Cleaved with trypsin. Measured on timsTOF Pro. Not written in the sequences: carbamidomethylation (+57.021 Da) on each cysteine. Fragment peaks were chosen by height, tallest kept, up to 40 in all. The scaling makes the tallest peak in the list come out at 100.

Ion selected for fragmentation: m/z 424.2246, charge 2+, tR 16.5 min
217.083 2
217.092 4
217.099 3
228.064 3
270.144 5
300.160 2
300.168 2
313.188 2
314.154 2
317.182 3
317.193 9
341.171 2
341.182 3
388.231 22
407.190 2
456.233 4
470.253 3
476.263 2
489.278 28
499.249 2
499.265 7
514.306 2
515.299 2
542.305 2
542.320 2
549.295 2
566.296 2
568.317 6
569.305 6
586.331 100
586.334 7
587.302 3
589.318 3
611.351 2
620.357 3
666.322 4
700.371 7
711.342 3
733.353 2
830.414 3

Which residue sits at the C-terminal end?
Arginine (R).

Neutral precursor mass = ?
Using (m/z − 1.00728) × 2, the mass is 846.435 Da.

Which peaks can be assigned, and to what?
317.193 (y3), 388.231 (y4), 489.278 (y5), 586.331 (y6), 700.371 (y7), 300.168 (y3-17), 568.317 (y6-18), 569.305 (y6-17), 270.144 (internal PTA), 341.182 (internal PTAA)

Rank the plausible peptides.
{"FNPTAAAR": "high"}

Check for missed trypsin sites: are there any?
Missed cleavages: none.

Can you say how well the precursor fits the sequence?
The computed m/z is 424.2247; the error is therefore -0.2 ppm.

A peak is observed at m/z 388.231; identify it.
m/z 388.231 is identified as y4, representing the last 4 residues (AAAR), charge 1+.

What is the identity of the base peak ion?
That's y6 at m/z 586.331, in other words the last 6 residues (PTAAAR), charge 1+.